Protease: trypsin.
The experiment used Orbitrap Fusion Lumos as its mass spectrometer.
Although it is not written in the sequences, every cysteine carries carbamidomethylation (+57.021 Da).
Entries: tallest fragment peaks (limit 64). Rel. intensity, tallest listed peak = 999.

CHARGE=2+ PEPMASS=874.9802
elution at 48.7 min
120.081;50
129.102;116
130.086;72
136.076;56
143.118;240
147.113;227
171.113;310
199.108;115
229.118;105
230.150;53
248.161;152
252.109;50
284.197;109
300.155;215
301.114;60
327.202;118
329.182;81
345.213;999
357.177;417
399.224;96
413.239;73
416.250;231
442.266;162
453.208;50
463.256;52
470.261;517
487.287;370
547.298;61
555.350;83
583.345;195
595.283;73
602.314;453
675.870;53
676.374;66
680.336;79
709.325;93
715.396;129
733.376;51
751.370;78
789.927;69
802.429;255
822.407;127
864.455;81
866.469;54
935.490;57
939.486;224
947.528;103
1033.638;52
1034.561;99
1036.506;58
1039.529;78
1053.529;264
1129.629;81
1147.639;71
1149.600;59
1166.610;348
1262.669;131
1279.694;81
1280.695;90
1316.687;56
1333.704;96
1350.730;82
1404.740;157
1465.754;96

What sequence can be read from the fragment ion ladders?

Precursor m/z = 874.9802, charge = 2+, neutral mass = 1747.946 Da.

Reading the y ions from the C-terminus, with water plus a proton (19.018) as the start:
y1 147.113: +128.095 = K
y2 248.161: +101.048 = T
y3 345.213: +97.052 = P
y4 416.250: +71.037 = A
y5 487.287: +71.037 = A
y6 602.314: +115.027 = D
y7 715.396: +113.082 = L/I
y8 802.429: +87.033 = S
y9 939.486: +137.057 = H
y10 1053.529: +114.043 = N
y11 1166.610: +113.081 = L/I
y12 1279.694: +113.084 = L/I
y13 1350.730: +71.036 = A
y14 1465.754: +115.024 = D
From the last y ion to the intact peptide (MH+): 283.20 = a gap that this step does not resolve

The b series is read from the N-terminus and starts from a proton (1.007):
b2 171.113: +170.106 = a gap that could be A + V, or G + L/I
b3 284.197: +113.084 = L/I
b4 399.224: +115.027 = D
b5 470.261: +71.037 = A
b6 583.345: +113.084 = L/I
b ion 947.528: +364.183 = a gap that this step does not resolve
b ion 1034.561: +87.033 = S
b ion 1147.639: +113.078 = L/I
b ion 1262.669: +115.030 = D
b ion 1333.704: +71.035 = A
b ion 1404.740: +71.036 = A
From the last b ion up to MH+ less water: 326.20 = a gap that this step does not resolve

These steps get as far as [gap 170.106]LDALLNHSLDAAPTK, leaving the gaps open. Any L could be I.

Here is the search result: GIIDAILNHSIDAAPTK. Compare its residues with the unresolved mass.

170.106 Da is GI, whose residues add up to 170.106.
Its calculated mass is 1747.947 Da, and the precursor gives 1747.946.

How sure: 99%
Fragment annotation: 345.213 is y3+, 470.261 is b5+, 602.314 is y6+, 487.287 is y5+, 1166.610 is y11+, 171.113 is b2+, 1053.529 is y10+, 802.429 is y8+, 143.118 is a2+, 416.250 is y4+, 147.113 is y1+, 939.486 is y9+, 300.155 is internal IDA, 583.345 is b6+, 442.266 is a5+, 1404.740 is b14+, 248.161 is y2+, 1262.669 is b12+, 715.396 is y7+, 327.202 is y3-H2O+, 129.102 is y1-H2O+, 199.108 is internal PT, 284.197 is b3+, 229.118 is internal ID, 947.528 is b9+, 1034.561 is b10+, 1465.754 is y14+, 1333.704 is b13+, 399.224 is b4+, 1280.695 is y12+ 13C, 555.350 is a6+, 1350.730 is y13+, 1279.694 is y12+, 1129.629 is b11-H2O+, 413.239 is internal IIDA, 130.086 is y1-NH3+, 1147.639 is b11+, 789.927 is y15++, 676.374 is y13++ 13C, 1149.600 is y11-NH3+, 1036.506 is y10-NH3+, 1316.687 is b13-NH3+, 866.469 is precursor-NH3++, 230.150 is y2-H2O+, 675.870 is y13++, 733.376 is y14++, 252.109 is internal NH, 453.208 is internal HSID